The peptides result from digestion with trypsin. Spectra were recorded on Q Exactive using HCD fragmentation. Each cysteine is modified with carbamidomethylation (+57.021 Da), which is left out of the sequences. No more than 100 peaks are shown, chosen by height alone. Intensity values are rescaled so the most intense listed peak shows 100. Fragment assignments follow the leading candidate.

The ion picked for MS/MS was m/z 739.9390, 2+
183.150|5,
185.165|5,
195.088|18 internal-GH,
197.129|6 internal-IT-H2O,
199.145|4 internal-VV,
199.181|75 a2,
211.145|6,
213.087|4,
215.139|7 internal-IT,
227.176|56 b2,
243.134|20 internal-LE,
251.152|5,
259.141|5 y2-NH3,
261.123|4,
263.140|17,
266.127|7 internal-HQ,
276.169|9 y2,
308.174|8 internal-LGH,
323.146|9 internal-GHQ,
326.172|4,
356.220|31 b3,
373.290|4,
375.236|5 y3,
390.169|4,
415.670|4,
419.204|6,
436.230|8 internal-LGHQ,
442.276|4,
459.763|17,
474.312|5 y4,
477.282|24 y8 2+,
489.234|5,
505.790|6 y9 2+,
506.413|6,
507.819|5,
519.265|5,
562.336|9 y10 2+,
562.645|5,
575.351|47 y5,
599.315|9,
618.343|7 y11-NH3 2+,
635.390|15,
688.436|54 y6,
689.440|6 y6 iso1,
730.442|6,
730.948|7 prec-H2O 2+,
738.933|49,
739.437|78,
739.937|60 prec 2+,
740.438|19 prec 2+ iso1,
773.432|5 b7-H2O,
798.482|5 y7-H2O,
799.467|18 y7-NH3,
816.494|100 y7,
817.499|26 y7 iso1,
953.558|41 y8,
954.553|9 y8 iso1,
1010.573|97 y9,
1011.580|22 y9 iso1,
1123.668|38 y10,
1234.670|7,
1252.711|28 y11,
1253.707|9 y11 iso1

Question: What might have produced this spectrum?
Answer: LLELGHQITVVTR
Reliability: firm, 99%